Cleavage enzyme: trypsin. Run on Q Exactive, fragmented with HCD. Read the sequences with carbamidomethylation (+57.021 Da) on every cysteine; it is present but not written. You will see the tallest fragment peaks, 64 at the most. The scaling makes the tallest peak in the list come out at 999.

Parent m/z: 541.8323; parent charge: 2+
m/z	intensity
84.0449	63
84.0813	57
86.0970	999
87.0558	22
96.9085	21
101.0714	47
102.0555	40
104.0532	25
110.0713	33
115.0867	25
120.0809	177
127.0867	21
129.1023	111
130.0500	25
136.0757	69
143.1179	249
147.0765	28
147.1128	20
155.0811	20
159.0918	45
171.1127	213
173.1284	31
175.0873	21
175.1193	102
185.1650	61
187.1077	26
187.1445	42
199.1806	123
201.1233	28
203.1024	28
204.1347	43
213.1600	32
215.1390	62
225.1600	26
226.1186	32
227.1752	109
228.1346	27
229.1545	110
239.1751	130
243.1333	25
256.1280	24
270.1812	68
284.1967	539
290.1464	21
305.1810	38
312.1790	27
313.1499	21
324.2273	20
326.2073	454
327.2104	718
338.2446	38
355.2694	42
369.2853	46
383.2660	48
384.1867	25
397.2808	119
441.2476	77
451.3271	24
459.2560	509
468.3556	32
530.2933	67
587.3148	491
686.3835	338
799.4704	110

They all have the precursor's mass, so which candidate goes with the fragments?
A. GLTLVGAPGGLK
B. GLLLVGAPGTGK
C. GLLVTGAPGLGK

Final answer: B, GLLLVGAPGTGK.

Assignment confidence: very high
Peaks accounted for: imm. K-17 at 84.0813, imm. L/I at 86.0970, PG-28 internal at 127.0867, y1-18 at 129.1023, a2 at 143.1179, y1 at 147.1128, PG internal at 155.0811, b2 at 171.1127, LV-28 internal at 185.1650, y2-17 at 187.1077, LL-28 internal at 199.1806, y2 at 204.1347, LV internal at 213.1600, GAP internal at 226.1186, LL internal at 227.1752, VGA internal at 228.1346, PGT internal at 256.1280, LVG internal at 270.1812, b3 at 284.1967, y3 at 305.1810, PGTG internal at 313.1499, a4 at 369.2853, LLVG internal at 383.2660, b4 at 397.2808, y5-18 at 441.2476, y5 at 459.2560, y6 at 530.2933, y7 at 587.3148, y8 at 686.3835, y9 at 799.4704